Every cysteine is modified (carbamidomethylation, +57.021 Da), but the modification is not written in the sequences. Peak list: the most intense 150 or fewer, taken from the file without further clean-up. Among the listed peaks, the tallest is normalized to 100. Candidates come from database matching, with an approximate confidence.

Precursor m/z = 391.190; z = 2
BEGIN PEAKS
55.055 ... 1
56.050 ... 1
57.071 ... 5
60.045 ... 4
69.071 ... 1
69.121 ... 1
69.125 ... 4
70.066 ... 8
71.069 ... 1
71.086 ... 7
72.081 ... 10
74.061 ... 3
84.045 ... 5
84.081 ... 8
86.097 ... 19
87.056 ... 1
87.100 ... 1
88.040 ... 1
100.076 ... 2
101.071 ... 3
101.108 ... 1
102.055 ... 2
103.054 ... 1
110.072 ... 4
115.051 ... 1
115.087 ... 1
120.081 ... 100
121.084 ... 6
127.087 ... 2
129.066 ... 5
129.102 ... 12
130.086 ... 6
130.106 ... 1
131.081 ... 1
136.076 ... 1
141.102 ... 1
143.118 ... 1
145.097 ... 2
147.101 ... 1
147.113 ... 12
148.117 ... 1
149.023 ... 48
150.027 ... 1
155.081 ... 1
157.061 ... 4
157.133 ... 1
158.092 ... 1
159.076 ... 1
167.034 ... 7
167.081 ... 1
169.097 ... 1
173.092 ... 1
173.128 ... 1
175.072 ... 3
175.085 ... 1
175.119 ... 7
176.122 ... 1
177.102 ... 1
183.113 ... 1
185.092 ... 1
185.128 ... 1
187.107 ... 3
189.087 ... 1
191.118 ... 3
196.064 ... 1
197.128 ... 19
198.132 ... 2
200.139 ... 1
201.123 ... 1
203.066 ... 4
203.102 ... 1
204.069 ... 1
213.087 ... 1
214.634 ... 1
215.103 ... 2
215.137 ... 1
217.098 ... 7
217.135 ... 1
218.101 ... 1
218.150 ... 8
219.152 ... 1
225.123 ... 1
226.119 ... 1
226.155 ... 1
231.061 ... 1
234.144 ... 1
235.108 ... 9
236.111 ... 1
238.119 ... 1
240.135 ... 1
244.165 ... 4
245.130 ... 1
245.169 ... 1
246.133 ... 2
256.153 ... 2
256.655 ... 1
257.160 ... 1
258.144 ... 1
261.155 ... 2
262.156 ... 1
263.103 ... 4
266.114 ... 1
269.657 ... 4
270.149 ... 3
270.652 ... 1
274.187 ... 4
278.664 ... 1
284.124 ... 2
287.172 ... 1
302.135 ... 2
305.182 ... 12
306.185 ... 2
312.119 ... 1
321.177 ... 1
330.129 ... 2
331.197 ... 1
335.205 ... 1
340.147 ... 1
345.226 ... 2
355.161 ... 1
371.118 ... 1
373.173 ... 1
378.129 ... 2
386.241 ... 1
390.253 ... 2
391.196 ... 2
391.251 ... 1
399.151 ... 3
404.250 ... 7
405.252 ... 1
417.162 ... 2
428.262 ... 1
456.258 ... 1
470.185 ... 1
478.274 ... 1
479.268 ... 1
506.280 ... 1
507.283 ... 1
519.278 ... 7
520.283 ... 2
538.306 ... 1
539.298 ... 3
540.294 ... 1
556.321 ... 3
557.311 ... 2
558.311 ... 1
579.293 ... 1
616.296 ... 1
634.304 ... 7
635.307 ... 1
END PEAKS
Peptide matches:
* FDDVSAK	confident
Mods: none
Formula: C34H52N8O13
Calculated mass: 780.3654 Da
Matched intensity: 49%
Backbone bonds with an ion: 6 of 6
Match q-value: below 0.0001
Protein: ATP synthase peripheral stalk subunit F6, mitochondrial (si:ch211-140m22.7, A0A8M3B5K9)
Residues: 471-477
Organism: Danio rerio
Assigned peaks: 147.113 -> y1 | 218.150 -> y2 | 305.182 -> y3 | 404.250 -> y4 | 519.278 -> y5 | 634.304 -> y6 | 263.103 -> b2 | 378.129 -> b3 | 129.102 -> y1-H2O | 130.086 -> y1-NH3 | 200.139 -> y2-H2O | 201.123 -> y2-NH3 | 287.172 -> y3-H2O | 386.241 -> y4-H2O | 616.296 -> y6-H2O | 235.108 -> a2 | 131.081 -> internal SA-CO | 159.076 -> internal SA | 169.097 -> internal VS-H2O | 187.107 -> internal VS | 203.066 -> internal DD-CO | 215.103 -> internal DV | 231.061 -> internal DD | 240.135 -> internal VSA-H2O | 258.144 -> internal VSA | 284.124 -> internal DVS-H2O | 302.135 -> internal DVS | 330.129 -> internal DDV | 373.173 -> internal DVSA | 417.162 -> internal DDVS | 60.045 -> immonium S | 72.081 -> immonium V | 84.081 -> immonium K-NH3 | 88.040 -> immonium D | 101.108 -> immonium K | 120.081 -> immonium F | 121.084 -> immonium F+i | 130.106 -> y1-H2O+i | 148.117 -> y1+i | 204.069 -> internal DD-CO+i | 219.152 -> y2+i | 236.111 -> a2+i | 306.185 -> y3+i | 405.252 -> y4+i | 520.283 -> y5+i | 635.307 -> y6+i

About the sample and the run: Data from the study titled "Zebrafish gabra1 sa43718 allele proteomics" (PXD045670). Species sampled: Danio rerio. For digestion, trypsin was used. Spectrometer: Q Exactive.